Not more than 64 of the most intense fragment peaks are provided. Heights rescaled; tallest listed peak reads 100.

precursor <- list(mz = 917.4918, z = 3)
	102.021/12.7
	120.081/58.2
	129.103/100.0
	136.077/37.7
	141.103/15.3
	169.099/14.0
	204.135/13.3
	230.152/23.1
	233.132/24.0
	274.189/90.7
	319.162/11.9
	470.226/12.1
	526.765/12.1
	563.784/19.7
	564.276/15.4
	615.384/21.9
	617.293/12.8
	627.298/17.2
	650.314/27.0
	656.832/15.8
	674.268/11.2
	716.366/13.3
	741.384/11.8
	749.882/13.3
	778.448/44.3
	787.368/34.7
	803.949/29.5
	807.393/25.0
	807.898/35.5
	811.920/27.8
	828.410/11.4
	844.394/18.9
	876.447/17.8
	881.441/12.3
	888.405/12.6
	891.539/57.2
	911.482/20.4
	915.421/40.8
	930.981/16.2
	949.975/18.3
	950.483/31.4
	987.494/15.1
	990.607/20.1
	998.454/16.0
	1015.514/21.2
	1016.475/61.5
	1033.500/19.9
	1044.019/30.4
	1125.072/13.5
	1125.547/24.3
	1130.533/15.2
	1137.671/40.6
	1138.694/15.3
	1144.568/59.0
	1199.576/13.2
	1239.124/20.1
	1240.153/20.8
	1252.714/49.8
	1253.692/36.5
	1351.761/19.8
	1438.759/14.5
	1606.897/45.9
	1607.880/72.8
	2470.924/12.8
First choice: ERDGSEIGATKPASVDFVLYLIDVR, firm, 99%
Molecular formula: C122H196N32O40; Calculated monoisotopic mass: 2749.4287 Da; Intensity explained: 59%; Bond coverage: 16 of 24; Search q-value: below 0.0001; Protein match: Lipoprotein (C3Y92_10755, A0A4P6HM36); Measured neutral mass: 2749.454 Da
Identified fragments:
mz,ion
274.189,y2
615.384,y5
778.448,y6
891.539,y7
990.607,y8
1137.671,y9
1252.714,y10
1351.761,y11
1606.897,y14
803.949,y14(2+)
674.268,b6
787.368,b7
844.394,b8
915.421,b9
1016.475,b10
1144.568,b11
656.832,b13(2+)
749.882,b15(2+)
807.393,b16(2+)
1125.072,b21(2+)
1239.124,b23(2+)
998.454,b10-H2O
563.784,b11-H2O(2+)
564.276,b11-NH3(2+)
911.482,p-H2O(3+)
141.103,internal PA-CO
169.099,internal PA
230.152,internal TK
470.226,internal PASVD
617.293,internal PASVDF
120.081,immonium F
136.077,immonium Y
807.898,b16(2+) isotope

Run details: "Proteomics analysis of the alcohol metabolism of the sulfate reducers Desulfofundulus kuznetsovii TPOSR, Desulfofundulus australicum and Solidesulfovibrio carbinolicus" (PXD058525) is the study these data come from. Recorded for this sample: material: cells; genotype: wild type; treatment: electron donor: ethanol; dose: 20 mM; medium: sulfate basal medium with cobalt and vitamin B12; time: mid-exponential phase. The digesting enzyme was trypsin. The instrument was Orbitrap Exploris 480, and the fragmentation method was HCD.